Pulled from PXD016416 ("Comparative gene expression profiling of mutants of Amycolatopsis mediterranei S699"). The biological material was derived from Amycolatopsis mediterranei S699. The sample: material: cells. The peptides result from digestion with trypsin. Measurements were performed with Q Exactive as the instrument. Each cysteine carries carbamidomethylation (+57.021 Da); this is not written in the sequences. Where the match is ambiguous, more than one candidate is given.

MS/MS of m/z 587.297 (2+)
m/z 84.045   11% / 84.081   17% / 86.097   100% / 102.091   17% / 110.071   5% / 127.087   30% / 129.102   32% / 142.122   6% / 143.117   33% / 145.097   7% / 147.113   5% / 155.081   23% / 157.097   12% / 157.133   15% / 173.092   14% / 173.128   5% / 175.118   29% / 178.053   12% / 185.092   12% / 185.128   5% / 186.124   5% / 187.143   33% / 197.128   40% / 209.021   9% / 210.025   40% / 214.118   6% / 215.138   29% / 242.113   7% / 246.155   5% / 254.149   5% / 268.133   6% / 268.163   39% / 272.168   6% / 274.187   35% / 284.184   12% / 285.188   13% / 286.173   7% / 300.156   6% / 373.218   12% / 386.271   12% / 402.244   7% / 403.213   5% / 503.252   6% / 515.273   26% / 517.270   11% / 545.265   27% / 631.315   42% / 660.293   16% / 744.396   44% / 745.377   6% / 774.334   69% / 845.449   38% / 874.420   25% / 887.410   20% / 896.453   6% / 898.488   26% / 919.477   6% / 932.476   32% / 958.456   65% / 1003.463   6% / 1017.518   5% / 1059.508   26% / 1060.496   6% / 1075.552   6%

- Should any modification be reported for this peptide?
  No modification to report.

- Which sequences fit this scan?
  SGPSTLNDINR
Estimated confidence: very strong

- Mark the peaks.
  86.097 (imm(L/I)); 175.118 (y1); 214.118 (a3); 242.113 (b3); 402.244 (y3); 515.273 (y9(2+)); 517.270 (y4); 631.315 (y5); 744.396 (y6); 845.449 (y7); 932.476 (y8)

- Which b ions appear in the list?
  b3.

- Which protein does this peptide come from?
  O-methyltransferase family protein (RAM_27730, A0A9R0UAS4), residues 2 to 12.

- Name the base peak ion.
  Identity of m/z 86.097: imm(L/I) - the immonium ion of leucine or isoleucine.